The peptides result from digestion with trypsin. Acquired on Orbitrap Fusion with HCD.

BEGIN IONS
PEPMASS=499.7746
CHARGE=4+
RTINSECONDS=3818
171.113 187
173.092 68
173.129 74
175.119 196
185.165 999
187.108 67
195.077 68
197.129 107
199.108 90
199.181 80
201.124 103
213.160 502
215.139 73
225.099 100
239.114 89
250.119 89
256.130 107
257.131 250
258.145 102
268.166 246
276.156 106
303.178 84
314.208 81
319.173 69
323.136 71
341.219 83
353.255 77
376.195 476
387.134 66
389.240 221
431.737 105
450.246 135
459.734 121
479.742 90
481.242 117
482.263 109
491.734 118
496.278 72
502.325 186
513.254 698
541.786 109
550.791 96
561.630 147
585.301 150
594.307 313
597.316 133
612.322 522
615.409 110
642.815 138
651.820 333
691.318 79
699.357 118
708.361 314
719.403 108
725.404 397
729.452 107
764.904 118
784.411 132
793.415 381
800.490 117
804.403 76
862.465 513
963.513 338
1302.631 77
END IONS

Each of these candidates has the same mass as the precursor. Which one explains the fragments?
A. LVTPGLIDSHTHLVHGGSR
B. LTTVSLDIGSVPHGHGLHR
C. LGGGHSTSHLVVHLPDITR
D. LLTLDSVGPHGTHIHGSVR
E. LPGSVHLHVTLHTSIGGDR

LVTPGLIDSHTHLVHGGSR, labeled A. b and y ions matched to peaks: 21 for A, 2 for B, 3 for C, 4 for D and 3 for E.

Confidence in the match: 99%
Peak assignments:
  171.113 int(GL)
  173.129 int(VT-28)
  175.119 y1
  185.165 a2
  199.108 int(TP)
  201.124 int(VT)
  213.160 b2
  225.099 int(SH)
  239.114 int(HT)
  256.130 int(TPG)
  257.131 y5(2+)
  268.166 int(PGL)
  314.208 b3
  319.173 y3
  376.195 y4
  431.737 y8(2+)
  482.263 y9(2+)
  496.278 int(PGLID)
  513.254 y5
  541.786 y10-18(2+)
  550.791 y10(2+)
  561.630 y16(3+)
  585.301 y11-18(2+)
  594.307 y11(2+)
  612.322 y6
  642.815 y12-18(2+)
  651.820 y12(2+)
  699.357 y13-18(2+)
  708.361 y13(2+)
  725.404 y7
  764.904 y14(2+)
  784.411 y15-18(2+)
  793.415 y15(2+)
  862.465 y8
  963.513 y9
  1302.631 y12